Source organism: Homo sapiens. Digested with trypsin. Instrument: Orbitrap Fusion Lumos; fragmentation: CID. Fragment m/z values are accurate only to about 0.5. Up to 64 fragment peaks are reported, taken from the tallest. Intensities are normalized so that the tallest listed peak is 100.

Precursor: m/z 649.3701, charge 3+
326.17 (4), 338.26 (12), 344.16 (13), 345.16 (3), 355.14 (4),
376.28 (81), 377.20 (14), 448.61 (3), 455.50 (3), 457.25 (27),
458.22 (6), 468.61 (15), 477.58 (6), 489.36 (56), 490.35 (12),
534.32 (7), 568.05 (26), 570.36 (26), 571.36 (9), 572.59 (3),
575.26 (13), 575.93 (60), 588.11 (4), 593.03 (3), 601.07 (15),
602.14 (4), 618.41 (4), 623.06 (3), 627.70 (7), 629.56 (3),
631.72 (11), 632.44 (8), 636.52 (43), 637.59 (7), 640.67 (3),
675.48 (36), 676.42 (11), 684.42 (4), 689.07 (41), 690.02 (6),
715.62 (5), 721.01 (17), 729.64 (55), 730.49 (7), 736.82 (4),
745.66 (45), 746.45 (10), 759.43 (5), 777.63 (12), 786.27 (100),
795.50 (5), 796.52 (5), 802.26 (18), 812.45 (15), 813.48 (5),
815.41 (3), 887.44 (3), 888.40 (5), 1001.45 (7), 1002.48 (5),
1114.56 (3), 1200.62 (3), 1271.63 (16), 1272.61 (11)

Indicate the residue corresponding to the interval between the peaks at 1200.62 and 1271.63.
Subtraction gives 71.01, which matches the residue mass of alanine (A) (71.04).

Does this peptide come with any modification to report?
Yep: acetylation on the N-terminus and a TMT 6/10/11-plex tag on K14.

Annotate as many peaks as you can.
376.28 y1 +K(+229.16); 489.36 y2 +L; 675.48 y3 +W; 338.26 y3++; 746.45 y4 +A; 568.05 y7++ +PQY; 631.72 y8++ +Q; 689.07 y9++ +N; 745.66 y10++ +I; 802.26 y11++ +L; 344.16 b3 +(+42.01)-STL; 457.25 b4 +L; 570.36 b5 +I; 684.42 b6 +N; 812.45 b7 +Q; 1200.62 b10 +PQY; 601.07 b10++; 1271.63 b11 +A; 636.52 b11++; 729.64 b12++ +W; 786.27 b13++ +L; 326.17 b3-H2O; 377.20 y1 iso1; 458.22 b4 iso1; 490.35 y2 iso1; 571.36 b5 iso1; 676.42 y3 iso1; 813.48 b7 iso1; 1272.61 b11 iso1

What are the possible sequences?
(+42.01)-STLLINQPQYAWLK(+229.16)
Confidence in the match: secure, 99%

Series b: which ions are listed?
b3, b4, b5, b6, b7, b10, b11, b12 and b13.

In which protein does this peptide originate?
Alpha-aminoadipic semialdehyde dehydrogenase (ALDH7A1, P49419), residues 30 to 43.